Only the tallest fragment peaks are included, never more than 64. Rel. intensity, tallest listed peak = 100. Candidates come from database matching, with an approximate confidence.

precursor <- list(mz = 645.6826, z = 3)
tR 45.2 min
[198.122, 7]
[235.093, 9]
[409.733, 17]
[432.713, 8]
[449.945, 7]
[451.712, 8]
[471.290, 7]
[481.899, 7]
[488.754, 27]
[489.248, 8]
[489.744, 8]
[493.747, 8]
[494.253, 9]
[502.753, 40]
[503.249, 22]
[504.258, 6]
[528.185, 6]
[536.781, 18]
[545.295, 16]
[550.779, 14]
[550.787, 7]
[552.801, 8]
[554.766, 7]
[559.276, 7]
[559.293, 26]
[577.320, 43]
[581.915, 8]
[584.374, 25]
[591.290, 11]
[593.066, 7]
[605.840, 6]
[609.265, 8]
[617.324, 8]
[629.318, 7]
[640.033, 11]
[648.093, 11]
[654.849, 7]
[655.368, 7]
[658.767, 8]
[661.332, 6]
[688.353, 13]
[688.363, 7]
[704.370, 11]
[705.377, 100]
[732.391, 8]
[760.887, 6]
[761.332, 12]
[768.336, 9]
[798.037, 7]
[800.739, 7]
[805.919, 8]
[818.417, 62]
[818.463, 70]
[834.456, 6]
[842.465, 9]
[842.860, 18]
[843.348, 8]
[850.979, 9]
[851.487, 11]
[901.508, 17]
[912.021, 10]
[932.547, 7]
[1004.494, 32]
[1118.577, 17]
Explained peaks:
705.377: y6
818.463: y7
818.417: b7
577.320: y5
502.753: b8(2+)
1004.494: b8
559.293: b9(2+)
901.508: b15(2+)
409.733: y7(2+)
550.779: b9-17(2+)
688.353: y6-17
851.487: b14(2+) M+1
591.290: b5
704.370: b6
850.979: b14(2+)
494.253: b8-18(2+) M+1
842.465: b14-17(2+)
235.093: y2
493.747: b8-18(2+)
471.290: int IQTK
Possible peptides:
#1 ATRDFINWLIQTKITD (firm, 99%)
Modifications: none | Molecular formula: C88H139N23O26 | Calculated mass: 1934.0262 Da | Matched intensity: 55% | Bond coverage: 9 of 15 | Source protein: Pro-glucagon (Gcg, P55095) | Protein positions: 163-178 | Organism: Mus musculus | Observed mass: 1934.026 Da

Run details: Sample species: Mus musculus. Conditions of this sample: material: pancreas; extract: endogenous peptide extract. Which protease was used? None; the peptides were measured undigested. Acquisition instrument: timsTOF HT.